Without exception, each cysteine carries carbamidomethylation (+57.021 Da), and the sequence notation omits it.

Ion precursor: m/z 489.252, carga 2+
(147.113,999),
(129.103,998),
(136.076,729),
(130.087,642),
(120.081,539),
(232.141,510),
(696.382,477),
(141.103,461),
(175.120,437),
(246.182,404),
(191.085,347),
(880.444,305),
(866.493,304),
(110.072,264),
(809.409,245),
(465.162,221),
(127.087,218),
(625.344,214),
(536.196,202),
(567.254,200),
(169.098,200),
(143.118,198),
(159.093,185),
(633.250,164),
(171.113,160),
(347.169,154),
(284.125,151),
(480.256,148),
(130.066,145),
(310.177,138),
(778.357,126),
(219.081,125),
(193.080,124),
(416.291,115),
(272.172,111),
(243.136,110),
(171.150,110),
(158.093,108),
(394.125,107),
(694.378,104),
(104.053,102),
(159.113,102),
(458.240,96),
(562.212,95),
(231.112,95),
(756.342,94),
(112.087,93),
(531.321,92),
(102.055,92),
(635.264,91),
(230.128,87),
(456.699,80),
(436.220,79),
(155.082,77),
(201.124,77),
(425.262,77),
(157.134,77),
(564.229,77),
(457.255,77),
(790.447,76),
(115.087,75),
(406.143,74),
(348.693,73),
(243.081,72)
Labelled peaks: 147.113 is y1; 246.182 is y2; 416.291 is y4; 531.321 is y5; 694.378 is y6; 809.409 is y7; 880.444 is y8; 169.098 is b2; 284.125 is b3; 562.212 is b5; 633.250 is b6; 129.103 is y1-H2O; 130.087 is y1-NH3; 141.103 is a2; 394.125 is internal DYD; 465.162 is internal ADYD; 136.076 is imm Y
Putative peptide: PADYDAVVK 99%
Mods: none | Chemical formula: C44H68N10O15 | Explained intensity: 45% | Backbone bonds with an ion: 8 of 8 | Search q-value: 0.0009 | From protein: Bifunctional purine biosynthesis protein ATIC (A0A8R2HNV9) | Protein's organism: Bombyx mori | Termini: one end was not made by the enzyme

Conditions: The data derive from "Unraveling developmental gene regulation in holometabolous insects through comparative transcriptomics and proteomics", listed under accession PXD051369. The sample is from Bombyx mori. Conditions of this sample: material: whole animal; time: pupa, day 3 post-pupation; stage: pupa. For digestion, trypsin was used. Run on Orbitrap Exploris 480, fragmented with HCD.